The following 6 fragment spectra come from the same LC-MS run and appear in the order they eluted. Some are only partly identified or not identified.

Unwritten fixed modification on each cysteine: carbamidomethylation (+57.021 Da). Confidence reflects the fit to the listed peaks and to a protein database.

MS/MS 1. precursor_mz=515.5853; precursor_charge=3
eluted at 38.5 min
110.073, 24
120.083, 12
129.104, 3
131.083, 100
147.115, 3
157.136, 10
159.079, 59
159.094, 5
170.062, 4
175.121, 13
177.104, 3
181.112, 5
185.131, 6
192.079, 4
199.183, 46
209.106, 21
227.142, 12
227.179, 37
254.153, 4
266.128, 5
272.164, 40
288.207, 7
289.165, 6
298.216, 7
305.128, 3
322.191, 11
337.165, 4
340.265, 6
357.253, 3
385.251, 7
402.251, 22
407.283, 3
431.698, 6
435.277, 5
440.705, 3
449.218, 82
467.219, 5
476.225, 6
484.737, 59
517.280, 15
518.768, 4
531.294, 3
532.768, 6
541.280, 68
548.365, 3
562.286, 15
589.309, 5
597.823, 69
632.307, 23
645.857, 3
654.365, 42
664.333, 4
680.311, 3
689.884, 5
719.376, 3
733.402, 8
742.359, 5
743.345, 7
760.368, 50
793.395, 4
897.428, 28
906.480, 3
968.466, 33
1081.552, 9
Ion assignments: 175.121 -> y1; 289.165 -> y2; 402.251 -> y3; 518.768 -> y8^2; 562.286 -> y9^2; 664.333 -> y11^2; 120.083 -> imm. F
What it could be: {"ESGFSAERDYLNR as its M+1 isotope": 0.80, "anything else": 0.20}
Observed mass: 1543.734 Da (M+1 peak)

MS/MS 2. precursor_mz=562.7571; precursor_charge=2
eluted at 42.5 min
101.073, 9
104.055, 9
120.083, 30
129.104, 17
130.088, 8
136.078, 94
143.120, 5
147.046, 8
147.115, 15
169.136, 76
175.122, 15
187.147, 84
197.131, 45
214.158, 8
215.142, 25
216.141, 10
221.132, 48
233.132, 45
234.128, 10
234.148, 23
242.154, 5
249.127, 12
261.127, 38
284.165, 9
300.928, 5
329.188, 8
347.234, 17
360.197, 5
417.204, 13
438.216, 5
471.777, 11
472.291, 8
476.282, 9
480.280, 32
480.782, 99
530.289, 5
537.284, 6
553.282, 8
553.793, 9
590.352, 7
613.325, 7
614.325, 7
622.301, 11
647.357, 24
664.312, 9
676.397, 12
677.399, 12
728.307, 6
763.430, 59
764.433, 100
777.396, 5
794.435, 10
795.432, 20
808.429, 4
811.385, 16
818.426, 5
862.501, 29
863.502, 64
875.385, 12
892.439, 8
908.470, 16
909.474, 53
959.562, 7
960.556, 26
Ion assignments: none
What it could be: not identified
Observed mass: 1123.500 Da

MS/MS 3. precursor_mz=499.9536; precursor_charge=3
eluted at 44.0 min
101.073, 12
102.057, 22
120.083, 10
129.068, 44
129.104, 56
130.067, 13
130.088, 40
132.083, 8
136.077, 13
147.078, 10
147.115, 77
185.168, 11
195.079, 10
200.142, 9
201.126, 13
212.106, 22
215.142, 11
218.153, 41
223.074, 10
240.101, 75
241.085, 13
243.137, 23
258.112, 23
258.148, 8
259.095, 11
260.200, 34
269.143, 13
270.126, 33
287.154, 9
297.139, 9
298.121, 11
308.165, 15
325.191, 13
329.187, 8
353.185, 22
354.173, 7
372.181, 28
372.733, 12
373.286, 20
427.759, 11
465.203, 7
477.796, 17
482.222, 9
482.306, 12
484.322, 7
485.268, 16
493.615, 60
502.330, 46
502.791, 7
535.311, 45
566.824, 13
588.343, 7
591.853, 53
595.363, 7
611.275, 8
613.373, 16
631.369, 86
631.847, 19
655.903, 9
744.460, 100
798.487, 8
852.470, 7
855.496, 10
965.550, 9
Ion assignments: 147.115 -> y1; 218.153 -> y2; 588.343 -> y5; 798.487 -> y7; 477.796 -> y8^2; 535.311 -> y9^2; 591.853 -> y10^2; 129.104 -> y1-H2O; 130.088 -> y1-NH3; 200.142 -> y2-H2O; 201.126 -> y2-NH3; 329.187 -> y3-H2O; 297.139 -> b2-H2O; 298.121 -> b2-NH3; 502.791 -> b8-H2O^2; 566.824 -> b9-H2O^2; 101.073 -> a1; 287.154 -> a2; 493.615 -> prec-H2O^3; 102.057 -> imm. E
What it could be: {"QWIDRPLIQEAK as its M+1 isotope": 0.99}
Calculated monoisotopic mass: 1495.8147 Da; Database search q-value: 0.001; Protein match: DNA mismatch repair protein MutS (mutS, A0AAW8R8V5); Observed mass: 1496.839 Da (M+1 peak)

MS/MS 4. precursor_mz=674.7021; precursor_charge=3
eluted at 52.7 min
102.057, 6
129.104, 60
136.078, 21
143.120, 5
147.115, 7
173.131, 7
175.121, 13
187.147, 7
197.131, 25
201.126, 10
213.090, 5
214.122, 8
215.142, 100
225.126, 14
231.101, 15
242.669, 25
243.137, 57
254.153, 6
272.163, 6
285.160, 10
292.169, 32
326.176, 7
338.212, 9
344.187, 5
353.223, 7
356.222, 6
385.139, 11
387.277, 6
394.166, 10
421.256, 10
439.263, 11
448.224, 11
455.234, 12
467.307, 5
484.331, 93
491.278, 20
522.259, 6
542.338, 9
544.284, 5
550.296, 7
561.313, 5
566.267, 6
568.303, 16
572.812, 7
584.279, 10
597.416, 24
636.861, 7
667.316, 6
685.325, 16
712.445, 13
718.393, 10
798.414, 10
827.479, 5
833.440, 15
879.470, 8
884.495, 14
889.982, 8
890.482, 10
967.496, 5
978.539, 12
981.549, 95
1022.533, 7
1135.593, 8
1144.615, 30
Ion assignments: 175.121 -> y1; 387.277 -> y3; 484.331 -> y4; 242.669 -> y4^2; 597.416 -> y5; 712.445 -> y6; 827.479 -> y7; 884.495 -> y8; 981.549 -> y9; 491.278 -> y9^2; 1144.615 -> y10; 572.812 -> y10^2; 636.861 -> y11^2; 718.393 -> y12^2; 833.440 -> y14^2; 889.982 -> y15^2; 243.137 -> b2; 356.222 -> b3; 467.307 -> y4-NH3; 225.126 -> b2-H2O; 338.212 -> b3-H2O; 439.263 -> b4-H2O; 568.303 -> b5-H2O; 1022.533 -> b8-H2O; 102.057 -> a1; 215.142 -> a2; 197.131 -> int. PV; 213.090 -> int. TE-H2O; 231.101 -> int. TE; 292.169 -> int. YK; 326.176 -> int. DIP; 344.187 -> int. LTE; 385.139 -> int. PGDD; 394.166 -> int. TEY; 455.234 -> int. YKY; 584.279 -> int. EYKY; 136.078 -> imm. Y; 890.482 -> y15^2 13C
What it could be: {"ELLTEYKYPGDDIPVIR as its M+1 isotope": 0.99}
Calculated monoisotopic mass: 2020.0517 Da; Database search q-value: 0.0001; Protein match: Elongation factor Tu (tuf, A0AAW8R7R3); Observed mass: 2021.084 Da (M+1 peak)

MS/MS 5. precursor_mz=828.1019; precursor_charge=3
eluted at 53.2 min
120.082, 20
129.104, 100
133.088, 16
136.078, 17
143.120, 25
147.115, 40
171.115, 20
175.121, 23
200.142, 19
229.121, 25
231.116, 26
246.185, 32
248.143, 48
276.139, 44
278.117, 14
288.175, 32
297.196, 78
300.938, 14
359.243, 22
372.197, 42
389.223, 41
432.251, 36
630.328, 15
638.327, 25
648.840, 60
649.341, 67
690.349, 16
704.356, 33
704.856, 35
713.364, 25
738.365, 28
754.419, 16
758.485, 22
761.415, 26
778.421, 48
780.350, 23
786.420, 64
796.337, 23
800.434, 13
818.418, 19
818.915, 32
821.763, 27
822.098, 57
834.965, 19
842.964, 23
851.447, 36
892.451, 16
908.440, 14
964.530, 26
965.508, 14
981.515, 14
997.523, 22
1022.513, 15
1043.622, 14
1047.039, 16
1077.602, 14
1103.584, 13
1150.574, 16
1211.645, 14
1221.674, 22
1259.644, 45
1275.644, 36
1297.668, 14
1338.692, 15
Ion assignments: 147.115 -> y1; 246.185 -> y2; 432.251 -> y4; 761.415 -> y7; 1275.644 -> y12; 638.327 -> y12^2; 786.420 -> y15^2; 842.964 -> y16^2; 981.515 -> y18^2; 1047.039 -> y19^2; 1103.584 -> y20^2; 276.139 -> b2; 389.223 -> b3; 129.104 -> y1-H2O; 1211.645 -> y12-CH4SO; 754.419 -> y15-CH4SO^2; 372.197 -> b3-NH3; 780.350 -> b6-NH3; 892.451 -> b7-H2O; 248.143 -> a2; 821.763 -> prec-H2O^3; 822.098 -> prec-NH3^3; 297.196 -> int. PAK; 120.082 -> imm. F; 136.078 -> imm. Y
What it could be: {"QFLMNYLPAKPGNM(+15.99)VTIDGEVK as its M+1 isotope": 0.80, "QFLMNYLPAKP(+15.99)GNMVTIDGEVK as its M+1 isotope": 0.10}
Localization is not certain.
Protein match: tRNA-specific 2-thiouridylase MnmA (mnmA, A0A5F0N084); Observed mass: 2481.284 Da (M+1 peak)

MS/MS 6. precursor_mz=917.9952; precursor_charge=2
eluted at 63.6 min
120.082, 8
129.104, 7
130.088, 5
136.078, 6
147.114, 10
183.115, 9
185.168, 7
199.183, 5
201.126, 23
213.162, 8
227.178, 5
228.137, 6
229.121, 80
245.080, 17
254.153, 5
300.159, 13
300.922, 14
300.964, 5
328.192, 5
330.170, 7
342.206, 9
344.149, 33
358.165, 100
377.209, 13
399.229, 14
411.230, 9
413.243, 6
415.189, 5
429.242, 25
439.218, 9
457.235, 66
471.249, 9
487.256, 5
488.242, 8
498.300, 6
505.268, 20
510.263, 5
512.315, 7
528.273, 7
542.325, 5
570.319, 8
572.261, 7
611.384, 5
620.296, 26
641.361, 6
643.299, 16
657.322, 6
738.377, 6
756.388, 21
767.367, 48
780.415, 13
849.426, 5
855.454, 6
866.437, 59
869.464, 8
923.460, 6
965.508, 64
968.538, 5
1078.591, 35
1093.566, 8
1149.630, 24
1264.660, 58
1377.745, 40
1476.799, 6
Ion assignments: 147.114 -> y1; 377.209 -> y3; 505.268 -> y4; 620.296 -> y5; 767.367 -> y6; 866.437 -> y7; 965.508 -> y8; 1078.591 -> y9; 1149.630 -> y10; 1264.660 -> y11; 1377.745 -> y12; 229.121 -> b2; 358.165 -> b3; 457.235 -> b4; 570.319 -> b5; 756.388 -> b7; 968.538 -> b9; 129.104 -> y1-H2O; 130.088 -> y1-NH3; 487.256 -> y4-H2O; 488.242 -> y4-NH3; 738.377 -> b7-H2O; 201.126 -> a2; 330.170 -> a3; 429.242 -> a4; 542.325 -> a5; 185.168 -> int. VI-CO; 213.162 -> int. VI; 245.080 -> int. DE; 300.159 -> int. IDA; 328.192 -> int. VID; 342.206 -> int. EVI; 344.149 -> int. DEV; 399.229 -> int. VIDA; 413.243 -> int. IDAL; 120.082 -> imm. F
What it could be: {"LDEVIDALVVFDQTEK as its M+1 isotope": 0.99}
Calculated monoisotopic mass: 1832.9408 Da; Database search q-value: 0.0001; Protein match: Peptide chain release factor 1 (prfA, A0A2R7ZYJ0); Observed mass: 1833.976 Da (M+1 peak)

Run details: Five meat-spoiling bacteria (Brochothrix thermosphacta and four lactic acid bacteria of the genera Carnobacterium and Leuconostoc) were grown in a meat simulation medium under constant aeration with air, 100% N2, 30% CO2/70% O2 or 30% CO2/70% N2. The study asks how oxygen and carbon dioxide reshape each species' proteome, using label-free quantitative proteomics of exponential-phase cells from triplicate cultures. The sample: material: bacterial cells; medium: meat simulation medium; time: exponential growth phase. The protease here was trypsin. Note that the data were acquired on Q Exactive HF-X with HCD fragmentation.